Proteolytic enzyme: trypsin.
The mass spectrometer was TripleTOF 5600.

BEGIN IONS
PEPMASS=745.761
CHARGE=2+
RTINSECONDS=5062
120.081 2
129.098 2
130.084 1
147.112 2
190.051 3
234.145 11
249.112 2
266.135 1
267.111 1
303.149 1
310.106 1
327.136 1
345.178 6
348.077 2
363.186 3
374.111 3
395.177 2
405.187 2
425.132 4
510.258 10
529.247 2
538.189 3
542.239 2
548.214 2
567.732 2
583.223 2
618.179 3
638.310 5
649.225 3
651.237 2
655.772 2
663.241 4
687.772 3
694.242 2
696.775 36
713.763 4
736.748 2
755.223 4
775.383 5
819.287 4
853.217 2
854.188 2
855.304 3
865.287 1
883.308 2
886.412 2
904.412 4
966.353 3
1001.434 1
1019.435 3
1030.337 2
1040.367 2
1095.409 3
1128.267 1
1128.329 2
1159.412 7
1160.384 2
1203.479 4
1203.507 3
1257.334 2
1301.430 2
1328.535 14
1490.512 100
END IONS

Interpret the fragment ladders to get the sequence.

The 2+ precursor ion, m/z 745.761, has neutral mass 1489.507 Da.

The y ions, taken from the C-terminus, build up from water plus a proton (19.018):
y1 147.112: +128.094 = K
y2 234.145: +87.033 = S
y3 363.186: +129.041 = E
y4 510.258: +147.072 = F
y5 638.310: +128.052 = Q
y6 775.383: +137.073 = H
y7 904.412: +129.029 = E
y8 1019.435: +115.023 = D
Step from the final y ion to the whole peptide (MH+): 471.08 = an unassigned stretch

b ions in order from the N-terminus, measured from a proton (1.007):
b1 190.051: +189.044 = M(+15.99) with the terminal +42.01
b? 853.217: +663.166 = an unassigned stretch
b? 1128.329: +275.112 = a gap that fits F + Q, or K + M(+15.99), or M(+15.99) + Q (order open)
Going from the last b ion to the whole peptide (MH+ minus water): 344.18 = an unassigned stretch

Between the cleavages of b 190.051 and y 1019.435, by the precursor mass: 282.04 = an unassigned stretch

Result: [+42.0106]-M[+15.9949][282.04 Da]DEHQFESK, incomplete where a mass is shown.

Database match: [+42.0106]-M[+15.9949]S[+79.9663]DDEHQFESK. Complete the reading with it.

282.04 Da is S[+79.9663]D, whose residues add up to 282.025.
Its calculated mass is 1489.507 Da, and the precursor gives 1489.507.

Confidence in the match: high, 99%
Marked peaks:
120.081: imm F
130.084: y(1)-NH3
147.112: y(1)
190.051: b(1)
234.145: y(2)
345.178: y(3)-H2O
363.186: y(3)
510.258: y(4)
567.732: y(9)++
618.179: b(5)-H3PO4
638.310: y(5)
651.237: y(10)++
696.775: precursor-H3PO4++
713.763: precursor-CH4SO++
736.748: precursor-H2O++
755.223: b(6)-H3PO4
775.383: y(6)
853.217: b(6)
886.412: y(7)-H2O
904.412: y(7)
1001.434: y(8)-H2O
1019.435: y(8)
1030.337: b(8)-H3PO4
1128.329: b(8)
1159.412: b(9)-H3PO4
1203.479: y(10)-H3PO4
1490.512: precursor